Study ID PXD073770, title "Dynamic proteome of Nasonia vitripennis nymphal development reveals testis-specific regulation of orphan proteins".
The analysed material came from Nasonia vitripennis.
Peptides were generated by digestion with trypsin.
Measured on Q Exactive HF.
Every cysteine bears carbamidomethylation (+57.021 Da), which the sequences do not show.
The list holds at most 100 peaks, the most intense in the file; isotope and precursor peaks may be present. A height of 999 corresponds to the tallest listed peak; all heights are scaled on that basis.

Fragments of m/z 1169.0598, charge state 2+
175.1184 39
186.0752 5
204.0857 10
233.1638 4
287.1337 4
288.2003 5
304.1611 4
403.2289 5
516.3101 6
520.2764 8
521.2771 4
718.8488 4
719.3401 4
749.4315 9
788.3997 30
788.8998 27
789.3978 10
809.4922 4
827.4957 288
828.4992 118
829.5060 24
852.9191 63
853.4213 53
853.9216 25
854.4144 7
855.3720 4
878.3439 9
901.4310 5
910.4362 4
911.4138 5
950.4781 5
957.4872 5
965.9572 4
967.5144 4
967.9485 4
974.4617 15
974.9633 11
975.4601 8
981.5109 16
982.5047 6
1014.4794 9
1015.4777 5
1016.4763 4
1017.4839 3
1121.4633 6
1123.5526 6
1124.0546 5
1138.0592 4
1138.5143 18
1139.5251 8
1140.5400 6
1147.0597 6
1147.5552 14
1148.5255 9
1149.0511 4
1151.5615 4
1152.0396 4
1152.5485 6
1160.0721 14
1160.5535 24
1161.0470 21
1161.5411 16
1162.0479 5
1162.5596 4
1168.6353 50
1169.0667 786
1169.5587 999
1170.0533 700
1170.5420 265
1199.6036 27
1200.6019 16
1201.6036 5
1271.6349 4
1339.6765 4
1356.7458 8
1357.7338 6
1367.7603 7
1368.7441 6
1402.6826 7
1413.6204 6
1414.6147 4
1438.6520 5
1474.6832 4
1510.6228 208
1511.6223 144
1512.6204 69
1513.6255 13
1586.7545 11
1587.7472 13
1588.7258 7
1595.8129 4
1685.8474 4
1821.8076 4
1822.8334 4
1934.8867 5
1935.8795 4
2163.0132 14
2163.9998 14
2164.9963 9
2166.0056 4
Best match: FLEQDEGYRPCDPTIIVER
Match confidence: near certain
PTMs: only the fixed ones
Elemental formula: C102H157N27O34S
Intensity explained: 86%
Observed mass: 2336.105 Da
Order not fixed by the main ion series: F1-E3, G7-R9, P10-D12, P13-I15
Fragment annotation: 175.1184 is y1; 233.1638 is a2; 287.1337 is y2-NH3; 304.1611 is y2; 403.2289 is y3; 516.3101 is y4; 788.3997 is y13++; 788.8998 is y13++ M+1; 789.3978 is y13++ M+2; 809.4922 is y7-H2O; 827.4957 is y7; 828.4992 is y7 M+1; 829.5060 is y7 M+2; 852.9191 is y14++; 853.4213 is y14++ M+1; 853.9216 is y14++ M+2; 901.4310 is y15-H2O++; 910.4362 is y15++; 911.4138 is b15++; 965.9572 is y16-NH3++; 967.9485 is b16++; 974.4617 is y16++; 974.9633 is y16++ M+1; 975.4601 is y16++ M+2; 1138.5143 is b9; 1139.5251 is b9 M+1; 1160.5535 is p-NH3++; 1161.0470 is p-NH3++ M+1; 1161.5411 is p-NH3++ M+2; 1162.0479 is p-NH3++ M+3; 1169.0667 is p++; 1169.5587 is p++ M+1; 1170.0533 is p++ M+2; 1199.6036 is y10; 1200.6019 is y10 M+1; 1201.6036 is y10 M+2; 1510.6228 is b12; 1511.6223 is b12 M+1; 1512.6204 is b12 M+2; 1513.6255 is b12 M+3; 1821.8076 is b15; 1934.8867 is b16; 1935.8795 is b16 M+1; 2163.0132 is b18; 2163.9998 is b18 M+1; 2164.9963 is b18 M+2; 2166.0056 is b18 M+3